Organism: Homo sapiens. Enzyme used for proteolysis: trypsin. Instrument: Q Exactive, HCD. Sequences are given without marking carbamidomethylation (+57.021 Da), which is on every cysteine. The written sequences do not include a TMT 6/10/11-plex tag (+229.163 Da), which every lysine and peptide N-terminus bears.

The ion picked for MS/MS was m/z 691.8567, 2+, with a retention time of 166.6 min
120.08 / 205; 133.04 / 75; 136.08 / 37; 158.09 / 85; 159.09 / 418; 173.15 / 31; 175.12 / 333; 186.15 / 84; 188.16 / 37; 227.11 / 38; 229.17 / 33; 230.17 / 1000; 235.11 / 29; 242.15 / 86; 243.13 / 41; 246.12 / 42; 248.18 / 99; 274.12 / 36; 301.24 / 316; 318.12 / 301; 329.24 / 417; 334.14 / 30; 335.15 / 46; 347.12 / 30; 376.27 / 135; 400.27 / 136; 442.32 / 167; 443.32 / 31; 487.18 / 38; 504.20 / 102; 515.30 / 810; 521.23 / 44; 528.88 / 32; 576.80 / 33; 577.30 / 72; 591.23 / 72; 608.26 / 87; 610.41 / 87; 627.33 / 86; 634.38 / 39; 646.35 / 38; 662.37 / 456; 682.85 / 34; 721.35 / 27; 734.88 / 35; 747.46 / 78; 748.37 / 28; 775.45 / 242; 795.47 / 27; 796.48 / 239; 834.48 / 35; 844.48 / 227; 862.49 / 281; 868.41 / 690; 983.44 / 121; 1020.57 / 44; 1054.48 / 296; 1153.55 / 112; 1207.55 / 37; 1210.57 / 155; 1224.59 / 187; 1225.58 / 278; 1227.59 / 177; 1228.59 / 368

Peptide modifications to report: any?
No.

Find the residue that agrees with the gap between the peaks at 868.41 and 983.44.
The observed gap, 115.03, agrees with the residue mass of aspartate (D), 115.03.

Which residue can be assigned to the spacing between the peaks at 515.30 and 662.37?
With a residue mass of 147.07, phenylalanine (F) matches the gap of 147.07.

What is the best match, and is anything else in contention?
1. VADFLSWCR 0.99

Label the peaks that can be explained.
mz,ion
120.08,immonium F
133.04,immonium C(cam)
158.09,y1-NH3
159.09,immonium W
175.12,y1
230.17,whole tag
246.12,int. SW-CO
274.12,int. SW
301.24,a1
318.12,y2-NH3
329.24,b1
334.14,int. ADF
335.15,y2
347.12,int. WC
400.27,b2
504.20,y3-NH3
515.30,b3
521.23,y3
591.23,y4-NH3
608.26,y4
634.38,a4
662.37,b4
682.85,parent-H2O²⁺
721.35,y5
747.46,a5
775.45,b5
844.48,b6-H2O
862.49,b6
868.41,y6
983.44,y7
1054.48,y8